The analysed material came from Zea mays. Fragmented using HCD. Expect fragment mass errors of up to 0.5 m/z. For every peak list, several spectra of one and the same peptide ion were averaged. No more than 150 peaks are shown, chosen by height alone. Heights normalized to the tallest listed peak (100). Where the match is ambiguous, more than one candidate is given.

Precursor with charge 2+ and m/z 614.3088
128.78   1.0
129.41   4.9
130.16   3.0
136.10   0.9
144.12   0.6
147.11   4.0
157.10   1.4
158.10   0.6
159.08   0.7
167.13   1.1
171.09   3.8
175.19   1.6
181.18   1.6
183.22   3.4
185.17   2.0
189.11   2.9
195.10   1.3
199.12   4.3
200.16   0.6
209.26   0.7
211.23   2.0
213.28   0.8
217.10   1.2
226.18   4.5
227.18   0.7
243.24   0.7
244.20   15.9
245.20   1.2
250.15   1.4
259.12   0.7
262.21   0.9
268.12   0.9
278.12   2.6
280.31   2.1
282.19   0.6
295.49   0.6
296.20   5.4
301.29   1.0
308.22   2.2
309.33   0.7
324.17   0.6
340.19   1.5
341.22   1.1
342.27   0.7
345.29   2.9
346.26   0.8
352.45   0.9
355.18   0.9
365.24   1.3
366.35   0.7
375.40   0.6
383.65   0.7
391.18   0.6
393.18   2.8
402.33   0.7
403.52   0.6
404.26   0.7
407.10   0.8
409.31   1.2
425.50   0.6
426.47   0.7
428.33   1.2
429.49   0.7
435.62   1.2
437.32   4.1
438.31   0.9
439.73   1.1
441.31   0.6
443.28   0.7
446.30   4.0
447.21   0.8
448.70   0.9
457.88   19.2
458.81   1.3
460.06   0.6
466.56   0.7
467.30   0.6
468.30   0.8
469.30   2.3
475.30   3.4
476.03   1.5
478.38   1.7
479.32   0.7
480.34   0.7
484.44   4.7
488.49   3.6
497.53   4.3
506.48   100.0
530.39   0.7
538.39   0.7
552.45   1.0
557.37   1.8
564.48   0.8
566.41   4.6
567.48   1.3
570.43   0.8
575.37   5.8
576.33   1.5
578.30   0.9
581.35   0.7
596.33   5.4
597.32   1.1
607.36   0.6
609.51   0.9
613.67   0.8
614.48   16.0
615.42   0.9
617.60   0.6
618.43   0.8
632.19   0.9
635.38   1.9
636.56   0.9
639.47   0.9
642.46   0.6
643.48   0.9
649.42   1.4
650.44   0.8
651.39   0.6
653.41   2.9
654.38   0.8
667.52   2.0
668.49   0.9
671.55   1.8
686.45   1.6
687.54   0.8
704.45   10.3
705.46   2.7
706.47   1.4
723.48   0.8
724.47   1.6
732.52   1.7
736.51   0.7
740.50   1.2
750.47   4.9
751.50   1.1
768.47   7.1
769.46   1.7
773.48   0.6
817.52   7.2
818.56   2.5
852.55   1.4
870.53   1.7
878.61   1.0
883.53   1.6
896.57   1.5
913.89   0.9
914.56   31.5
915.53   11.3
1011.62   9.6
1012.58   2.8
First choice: ESPPLEETTPK
Probability correct: 99%
Modified residues: none
Formula: C53H86N12O21
Theoretical neutral mass: 1226.6030 Da
Share of listed intensity explained: 58%
Bonds covered: 9 of 10
What each peak is: 506.48: y9(2+), 914.56: y8, 457.88: y8(2+), 244.20: y2, 915.53: y8+i, 704.45: y6, 1011.62: y9, 817.52: y7, 575.37: y5, 296.20: b3-H2O, 226.18: y2-H2O, 199.12: b2-H2O, 147.11: y1, 446.30: y4, 130.16: y1-NH3, 345.29: y3, 189.11: a2, 653.41: b6, 1012.58: y9+i, 393.18: b4-H2O, 705.46: y6+i, 818.56: y7+i, 576.33: y5+i, 654.38: b6+i, 447.21: y4+i